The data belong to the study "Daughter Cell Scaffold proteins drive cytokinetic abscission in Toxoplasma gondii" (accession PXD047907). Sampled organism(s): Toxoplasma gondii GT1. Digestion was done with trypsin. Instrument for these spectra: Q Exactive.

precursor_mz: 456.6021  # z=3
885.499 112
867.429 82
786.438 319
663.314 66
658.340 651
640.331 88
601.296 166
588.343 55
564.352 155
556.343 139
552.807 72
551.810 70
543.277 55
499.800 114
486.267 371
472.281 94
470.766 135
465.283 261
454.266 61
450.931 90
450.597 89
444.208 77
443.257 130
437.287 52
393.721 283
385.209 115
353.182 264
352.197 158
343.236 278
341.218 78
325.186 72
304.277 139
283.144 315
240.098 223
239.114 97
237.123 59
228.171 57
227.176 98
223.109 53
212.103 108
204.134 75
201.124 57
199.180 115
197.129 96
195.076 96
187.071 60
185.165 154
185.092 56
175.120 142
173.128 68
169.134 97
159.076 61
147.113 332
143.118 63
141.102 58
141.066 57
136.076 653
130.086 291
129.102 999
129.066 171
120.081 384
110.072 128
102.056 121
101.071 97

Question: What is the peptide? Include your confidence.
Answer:
1. QQLLVKGEEPVK, very high

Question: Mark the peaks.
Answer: 101.071 a1 | 102.056 imm(E) | 129.102 y1-H2O | 130.086 y1-NH3 | 147.113 y1 | 159.076 internal GE-CO | 169.134 internal PV-CO | 187.071 internal GE | 197.129 internal PV | 199.180 internal LL-CO | 227.176 internal LL | 228.171 y2-H2O | 239.114 b2-H2O | 240.098 b2-NH3 | 343.236 y3 | 352.197 b3-H2O | 353.182 b3-NH3 | 385.209 y7-NH3^2 | 393.721 y7^2 | 443.257 y8^2 | 444.208 internal KGEE | 450.597 prec-H2O^3 | 450.931 prec-NH3^3 | 454.266 y4-H2O | 465.283 b4-H2O | 472.281 y4 | 499.800 y9^2 | 552.807 b10-H2O^2 | 556.343 y10^2 | 564.352 b5-H2O | 640.331 y6-H2O | 658.340 y6 | 786.438 y7 | 885.499 y8

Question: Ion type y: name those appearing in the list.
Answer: y1, y3, y4, y6, y7, y8, y9 and y10.

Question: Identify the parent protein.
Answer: Putative eukaryotic translation initiation factor 3 subunit 7 (TGGT1_317720, S7UGQ9), residues 347 to 358.